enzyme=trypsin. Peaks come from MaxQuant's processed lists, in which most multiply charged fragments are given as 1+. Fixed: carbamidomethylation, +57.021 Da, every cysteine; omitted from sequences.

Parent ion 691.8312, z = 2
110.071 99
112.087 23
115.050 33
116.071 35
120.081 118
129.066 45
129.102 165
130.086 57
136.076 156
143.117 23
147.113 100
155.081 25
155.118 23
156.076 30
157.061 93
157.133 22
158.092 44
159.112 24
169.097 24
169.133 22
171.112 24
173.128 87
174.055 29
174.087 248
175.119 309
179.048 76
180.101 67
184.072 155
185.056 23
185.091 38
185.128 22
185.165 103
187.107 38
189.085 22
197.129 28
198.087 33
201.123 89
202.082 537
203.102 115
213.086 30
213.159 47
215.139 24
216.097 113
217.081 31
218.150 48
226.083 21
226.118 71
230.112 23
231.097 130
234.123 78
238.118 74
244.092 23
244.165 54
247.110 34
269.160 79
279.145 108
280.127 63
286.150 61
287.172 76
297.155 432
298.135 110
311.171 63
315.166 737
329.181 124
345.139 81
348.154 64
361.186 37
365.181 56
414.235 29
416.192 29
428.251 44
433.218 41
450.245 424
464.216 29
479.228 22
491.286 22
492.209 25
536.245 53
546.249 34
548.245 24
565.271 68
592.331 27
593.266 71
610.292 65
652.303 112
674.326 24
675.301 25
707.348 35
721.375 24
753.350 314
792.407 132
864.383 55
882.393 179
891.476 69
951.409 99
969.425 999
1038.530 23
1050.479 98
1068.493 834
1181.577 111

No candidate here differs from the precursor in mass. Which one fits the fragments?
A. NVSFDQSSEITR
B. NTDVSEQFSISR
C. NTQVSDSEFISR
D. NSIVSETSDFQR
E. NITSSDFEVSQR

Result: D, NSIVSETSDFQR. b and y ions that find a matching peak: 1 for A, 2 for B, 2 for C, 12 for D and 2 for E.

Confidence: 99%
Assignments:
969.425 y(8)
1068.493 y(9)
315.166 b(3)
202.082 b(2)
297.155 b(3)-18
450.245 y(3)
753.350 y(6)
175.119 y(1)
174.087 a(2)
882.393 y(7)
184.072 b(2)-18
231.097 int ET
120.081 Imm-F
203.102 int ET-28
652.303 y(5)
1181.577 y(10)
298.135 b(3)-17
185.165 int IV-28
951.409 y(8)-18
1050.479 y(9)-18
201.123 int SI
173.128 int SI-28
287.172 a(3)
565.271 y(4)
286.150 y(2)-17
864.383 y(7)-18
213.159 int IV
158.092 y(1)-17
433.218 y(3)-17
187.107 int VS
217.081 int SE
213.086 int ET-18
414.235 b(4)
169.097 int VS-18
159.112 int VS-28
548.245 y(4)-17
185.056 b(2)-17
112.087 Imm-R-17
189.085 int TS